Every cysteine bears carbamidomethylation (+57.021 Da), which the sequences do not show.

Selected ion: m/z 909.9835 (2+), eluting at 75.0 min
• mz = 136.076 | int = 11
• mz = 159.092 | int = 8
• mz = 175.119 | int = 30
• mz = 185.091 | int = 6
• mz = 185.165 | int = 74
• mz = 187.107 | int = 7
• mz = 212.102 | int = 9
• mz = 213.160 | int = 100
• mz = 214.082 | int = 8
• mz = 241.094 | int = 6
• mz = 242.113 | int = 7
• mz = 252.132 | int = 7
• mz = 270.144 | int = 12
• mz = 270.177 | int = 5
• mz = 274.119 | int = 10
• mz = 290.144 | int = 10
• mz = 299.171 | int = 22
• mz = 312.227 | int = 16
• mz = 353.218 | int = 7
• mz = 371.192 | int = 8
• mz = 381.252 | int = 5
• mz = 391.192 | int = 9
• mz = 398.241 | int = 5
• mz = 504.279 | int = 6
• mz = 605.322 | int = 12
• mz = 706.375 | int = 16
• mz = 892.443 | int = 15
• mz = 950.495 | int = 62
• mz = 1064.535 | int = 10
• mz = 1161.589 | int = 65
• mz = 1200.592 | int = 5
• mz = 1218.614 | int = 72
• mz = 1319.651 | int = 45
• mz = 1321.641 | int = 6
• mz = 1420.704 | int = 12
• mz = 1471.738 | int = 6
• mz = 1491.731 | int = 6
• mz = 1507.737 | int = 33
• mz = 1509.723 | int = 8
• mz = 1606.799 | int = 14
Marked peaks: 175.119 y1 +R | 290.144 y2 +D | 391.192 y3 +T | 504.279 y4 +L | 605.322 y5 +T | 706.375 y6 +T | 950.495 y8 +PF | 1064.535 y9 +N | 1161.589 y10 +P | 1218.614 y11 +G | 1319.651 y12 +T | 1420.704 y13 +T | 1507.737 y14 +S | 1606.799 y15 +V | 213.160 b2 +VI | 312.227 b3 +V | 1200.592 y11-H2O | 381.252 b4-H2O | 185.165 a2 | 187.107 internal VS | 212.102 internal PN
Possible identities:
- VIVSTTGPNPFTTLTDR [99%]
Formula: C80H131N21O27
Precursor error: +0.1 ppm
Backbone bonds with an ion: 14 of 16
From protein: Alpha-adducin (ADD1, P35611)
Protein positions: 554-570
Species: Homo sapiens
Precursor neutral mass: 1817.952 Da
Cleavage: one end was not made by the enzyme
Order taken from the database: V1-I2, P10-F11

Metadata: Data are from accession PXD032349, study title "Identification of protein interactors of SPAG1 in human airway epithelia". The sample material stems from Homo sapiens. Proteolysis: trypsin. The measurements used Q Exactive HF as the mass spectrometer and HCD for fragmentation.